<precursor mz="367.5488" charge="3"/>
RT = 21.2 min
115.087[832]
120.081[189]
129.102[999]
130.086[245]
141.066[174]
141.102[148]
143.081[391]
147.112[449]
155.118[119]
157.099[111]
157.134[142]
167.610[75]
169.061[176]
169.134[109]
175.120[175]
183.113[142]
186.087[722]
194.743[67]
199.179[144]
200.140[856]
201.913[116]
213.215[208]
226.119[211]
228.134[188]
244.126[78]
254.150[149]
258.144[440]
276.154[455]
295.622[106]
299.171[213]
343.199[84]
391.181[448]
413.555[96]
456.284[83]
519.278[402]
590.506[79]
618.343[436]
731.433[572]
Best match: AANIIVKDEK
How sure: 0.99
Modified residues: none; Formula: C48H85N13O16; Mass error: +0.8 ppm; Explained intensity: 74%; Protein: Fumarate reductase subunit C (frdC, P0A8Q2); Protein positions: 94-103; Organism: Escherichia coli; Precursor neutral mass: 1099.625 Da
Peak assignments:
a2 115.09
y1-H2O 129.10
y1-NH3 130.09
b2 143.08
y1 147.11
int(AN) 186.09
int(NI-CO) 200.14
int(NI) 228.13
y2-H2O 258.14
y2 276.15
int(ANI) 299.17
int(VKD) 343.20
y3 391.18
int(IVKD) 456.28
y4 519.28
y5 618.34
y6 731.43

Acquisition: Digestion of the proteins employed trypsin. Mass spectrometer: Q Exactive HF.